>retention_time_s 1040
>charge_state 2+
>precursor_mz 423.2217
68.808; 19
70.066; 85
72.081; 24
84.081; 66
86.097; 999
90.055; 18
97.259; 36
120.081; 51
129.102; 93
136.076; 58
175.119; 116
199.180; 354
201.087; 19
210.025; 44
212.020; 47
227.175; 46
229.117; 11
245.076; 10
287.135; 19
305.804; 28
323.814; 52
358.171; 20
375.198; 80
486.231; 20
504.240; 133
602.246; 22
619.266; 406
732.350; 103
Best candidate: ILDEAER 0.80; else LLDEAER 0.20
Measured neutral mass: 844.429 Da
Fragment annotation (best match): 86.097: imm L/I, 175.119: y1+, 199.180: a2+, 201.087: int. EA, 227.175: b2+, 229.117: int. LD, 245.076: int. DE, 287.135: y2-NH3+, 358.171: y3-NH3+, 375.198: y3+, 486.231: y4-H2O+, 504.240: y4+, 602.246: y5-NH3+, 619.266: y5+, 732.350: y6+

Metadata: The sample was digested using trypsin. Fragmentation was carried out by HCD.